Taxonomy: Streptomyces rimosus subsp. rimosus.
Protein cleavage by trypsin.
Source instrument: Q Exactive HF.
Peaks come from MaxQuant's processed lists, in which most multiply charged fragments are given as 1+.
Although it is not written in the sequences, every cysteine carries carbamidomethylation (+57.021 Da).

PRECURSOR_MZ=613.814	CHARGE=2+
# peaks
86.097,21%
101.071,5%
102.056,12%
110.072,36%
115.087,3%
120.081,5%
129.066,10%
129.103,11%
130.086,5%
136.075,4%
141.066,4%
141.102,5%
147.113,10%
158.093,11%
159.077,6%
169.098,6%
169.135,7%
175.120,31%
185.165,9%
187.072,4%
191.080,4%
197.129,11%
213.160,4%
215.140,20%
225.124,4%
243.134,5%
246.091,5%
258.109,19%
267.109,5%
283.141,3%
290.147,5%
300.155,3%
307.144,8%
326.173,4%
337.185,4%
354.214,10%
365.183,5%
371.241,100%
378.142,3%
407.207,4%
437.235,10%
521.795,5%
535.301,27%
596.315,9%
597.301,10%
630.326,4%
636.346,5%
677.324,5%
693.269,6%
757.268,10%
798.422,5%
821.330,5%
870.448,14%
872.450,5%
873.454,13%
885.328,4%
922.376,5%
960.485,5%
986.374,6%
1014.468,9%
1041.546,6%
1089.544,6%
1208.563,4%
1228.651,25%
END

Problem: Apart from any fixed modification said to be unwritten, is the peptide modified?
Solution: No, nothing to report.

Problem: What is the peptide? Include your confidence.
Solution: AGEVSFTPPGHK
Confidence: almost certain

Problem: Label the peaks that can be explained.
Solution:
* 110.072 = imm H
* 535.301 = y5
* 258.109 = b3
* 870.448 = y8
* 102.056 = imm E
* 129.103 = y1-H2O
* 147.113 = y1
* 129.066 = b2
* 636.346 = y6
* 120.081 = imm F
* 130.086 = y1-NH3
* 101.071 = a2

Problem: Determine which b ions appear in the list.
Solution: b2 and b3.

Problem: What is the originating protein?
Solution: Arginine decarboxylase (speA, A0ABY3ZH06), residues 20 to 31.

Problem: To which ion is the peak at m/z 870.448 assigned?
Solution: mz=870.448; ion=y8; description=the last 8 residues (SFTPPGHK), charge 1+